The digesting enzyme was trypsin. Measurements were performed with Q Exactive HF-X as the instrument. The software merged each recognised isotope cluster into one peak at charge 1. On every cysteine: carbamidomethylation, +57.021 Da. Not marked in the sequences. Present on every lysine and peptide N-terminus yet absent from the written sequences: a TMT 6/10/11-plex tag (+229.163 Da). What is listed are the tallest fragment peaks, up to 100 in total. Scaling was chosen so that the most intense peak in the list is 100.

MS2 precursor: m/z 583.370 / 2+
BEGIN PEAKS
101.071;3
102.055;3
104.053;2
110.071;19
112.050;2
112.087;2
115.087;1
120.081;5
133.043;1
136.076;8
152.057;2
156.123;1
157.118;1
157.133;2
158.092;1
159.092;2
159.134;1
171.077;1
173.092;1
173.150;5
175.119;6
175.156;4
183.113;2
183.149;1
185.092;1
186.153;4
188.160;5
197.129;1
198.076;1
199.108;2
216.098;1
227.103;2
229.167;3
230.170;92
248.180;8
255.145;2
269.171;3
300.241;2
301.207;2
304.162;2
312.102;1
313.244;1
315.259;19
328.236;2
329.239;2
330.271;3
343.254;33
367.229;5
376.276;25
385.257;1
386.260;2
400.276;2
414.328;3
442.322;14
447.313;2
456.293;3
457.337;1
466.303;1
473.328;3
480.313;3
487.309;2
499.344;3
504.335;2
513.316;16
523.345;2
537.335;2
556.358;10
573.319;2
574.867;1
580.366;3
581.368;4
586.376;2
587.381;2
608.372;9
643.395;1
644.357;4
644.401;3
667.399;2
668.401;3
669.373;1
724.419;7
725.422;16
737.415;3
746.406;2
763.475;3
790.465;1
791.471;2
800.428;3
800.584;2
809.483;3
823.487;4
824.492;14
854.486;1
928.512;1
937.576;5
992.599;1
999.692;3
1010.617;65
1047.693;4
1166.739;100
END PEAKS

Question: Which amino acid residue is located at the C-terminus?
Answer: Lysine [K].

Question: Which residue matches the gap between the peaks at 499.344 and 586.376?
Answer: Subtraction gives 87.032, which matches the residue mass of serine (S) (87.032).

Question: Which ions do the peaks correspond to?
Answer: 120.081 (immonium F), 230.170 (tag ion), 315.259 (a1), 343.254 (b1), 376.276 (y1), 414.328 (a2), 442.322 (b2), 499.344 (b3), 523.345 (y2), 580.366 (y3), 586.376 (b4), 643.395 (b5), 667.399 (y4), 724.419 (y5), 790.465 (b6), 823.487 (y6)

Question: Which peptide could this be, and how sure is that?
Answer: LVGSGFK, probability 0.98

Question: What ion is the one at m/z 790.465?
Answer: The m/z 790.465 peak is b6, meaning the first 6 residues (LVGSGF), charge 1+.

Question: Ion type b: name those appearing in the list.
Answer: b1, b2, b3, b4, b5 and b6.

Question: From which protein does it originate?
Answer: Metalloreductase STEAP3 (STEAP3, Q658P3), residues 47 to 53.